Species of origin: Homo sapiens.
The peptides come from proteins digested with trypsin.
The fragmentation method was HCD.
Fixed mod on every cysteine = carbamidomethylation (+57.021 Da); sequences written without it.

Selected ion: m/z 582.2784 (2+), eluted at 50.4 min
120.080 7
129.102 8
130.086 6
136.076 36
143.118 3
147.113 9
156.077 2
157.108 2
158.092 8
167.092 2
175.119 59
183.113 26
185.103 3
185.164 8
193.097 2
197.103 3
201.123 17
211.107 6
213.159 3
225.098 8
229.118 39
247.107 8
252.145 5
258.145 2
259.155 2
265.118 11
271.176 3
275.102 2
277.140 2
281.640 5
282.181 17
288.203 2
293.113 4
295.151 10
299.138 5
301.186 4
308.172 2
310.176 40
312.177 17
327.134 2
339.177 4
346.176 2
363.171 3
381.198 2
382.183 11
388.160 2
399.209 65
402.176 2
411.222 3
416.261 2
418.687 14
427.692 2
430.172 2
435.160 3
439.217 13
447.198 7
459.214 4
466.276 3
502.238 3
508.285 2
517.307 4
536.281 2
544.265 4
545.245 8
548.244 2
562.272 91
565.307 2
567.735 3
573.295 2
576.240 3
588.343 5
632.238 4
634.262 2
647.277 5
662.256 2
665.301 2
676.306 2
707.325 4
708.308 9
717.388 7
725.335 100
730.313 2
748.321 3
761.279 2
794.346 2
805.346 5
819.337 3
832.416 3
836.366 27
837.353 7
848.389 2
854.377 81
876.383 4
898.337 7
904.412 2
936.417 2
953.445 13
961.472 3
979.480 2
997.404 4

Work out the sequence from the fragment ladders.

For the precursor at m/z 582.2784 in charge state 2+, the neutral mass is 1162.542 Da.

With water plus a proton (19.018) as the starting point, the y ladder from the C-terminus reads:
y1 175.119: +156.101 = R
y2 312.177: +137.058 = H
y3 399.209: +87.032 = S
y4 562.272: +163.063 = Y
y5 725.335: +163.063 = Y
y6 854.377: +129.042 = E
y7 953.445: +99.068 = V
Delta mass, final y ion to intact peptide (MH+): 210.10 = residues not identified by this step

b series, read from the N-terminus, starting from a proton (1.007):
b(n) 211.107: +210.100 = residues not identified by this step
b(n) 310.176: +99.069 = V
b(n) 439.217: +129.041 = E

Putting the steps together: (210.100 Da)VEYYSHR. This is not a full sequence.

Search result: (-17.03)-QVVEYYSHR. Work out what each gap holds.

- (-17.03)-QV: calculated 210.100, observed 210.100
The peptide's calculated mass is 1162.541 Da.

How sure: 99%
Peaks accounted for: 136.076 (immonium Y) | 157.108 (y1-H2O) | 158.092 (y1-NH3) | 175.119 (y1) | 183.113 (a2) | 193.097 (b2-H2O) | 197.103 (int. SH-CO) | 201.123 (int. VE-CO) | 211.107 (b2) | 225.098 (int. SH) | 229.118 (int. VE) | 265.118 (int. EY-CO) | 275.102 (int. EY-H2O) | 281.640 (y4^2+) | 282.181 (a3) | 293.113 (int. EY) | 295.151 (y2-NH3) | 299.138 (int. YY-CO) | 310.176 (b3) | 312.177 (y2) | 327.134 (int. YY) | 363.171 (y5^2+) | 381.198 (y3-H2O) | 382.183 (y3-NH3) | 388.160 (int. YSH) | 399.209 (y3) | 411.222 (a4) | 418.687 (y6-H2O^2+) | 427.692 (y6^2+) | 439.217 (b4) | 544.265 (y4-H2O) | 545.245 (y4-NH3) | 562.272 (y4) | 707.325 (y5-H2O) | 708.308 (y5-NH3) | 725.335 (y5) | 748.321 (b6-NH3) | 836.366 (y6-H2O) | 837.353 (y6-NH3) | 854.377 (y6) | 936.417 (y7-NH3) | 953.445 (y7)